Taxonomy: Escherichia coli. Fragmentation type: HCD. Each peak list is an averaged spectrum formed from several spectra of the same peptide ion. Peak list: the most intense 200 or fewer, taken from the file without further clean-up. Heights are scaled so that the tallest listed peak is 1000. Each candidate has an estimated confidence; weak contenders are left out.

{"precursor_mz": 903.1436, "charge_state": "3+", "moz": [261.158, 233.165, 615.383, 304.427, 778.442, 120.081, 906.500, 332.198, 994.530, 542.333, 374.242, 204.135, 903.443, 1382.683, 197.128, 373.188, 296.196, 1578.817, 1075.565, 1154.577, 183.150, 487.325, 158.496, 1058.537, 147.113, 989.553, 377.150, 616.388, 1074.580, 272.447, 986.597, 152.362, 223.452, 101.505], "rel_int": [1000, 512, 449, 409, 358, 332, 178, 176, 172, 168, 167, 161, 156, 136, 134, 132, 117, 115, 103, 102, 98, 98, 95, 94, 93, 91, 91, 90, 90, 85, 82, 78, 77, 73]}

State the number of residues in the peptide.
25 residues.

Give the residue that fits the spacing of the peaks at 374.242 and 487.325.
Observed difference: 113.083. Matching residue: leucine or isoleucine (L/I). Residue mass: 113.084.

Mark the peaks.
120.08 imm F, 147.11 y1, 197.13 PV internal, 204.14 y2, 233.17 a2, 261.16 b2, 296.20 PVV internal, 332.20 b3, 373.19 PFQ internal, 374.24 y4, 377.15 TM(+15.99)Q internal, 487.33 y5, 542.33 b5, 615.38 y7, 616.39 y7 13C, 778.44 y8, 906.50 y9, 989.55 y10-CH4SO, 1154.58 y11, 1382.68 y13, 1578.82 y15

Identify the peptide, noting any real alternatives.
FIAPLPFQNTPVVETM(+15.99)QYGALLGGK
Match probability: 0.99

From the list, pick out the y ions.
y1, y2, y4, y5, y7, y8, y9, y11, y13 and y15.

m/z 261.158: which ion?
That's b2 at m/z 261.158, in other words the first 2 residues (FI), charge 1+.

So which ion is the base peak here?
The peak at m/z 261.158 belongs to b2, i.e. the first 2 residues (FI), charge 1+.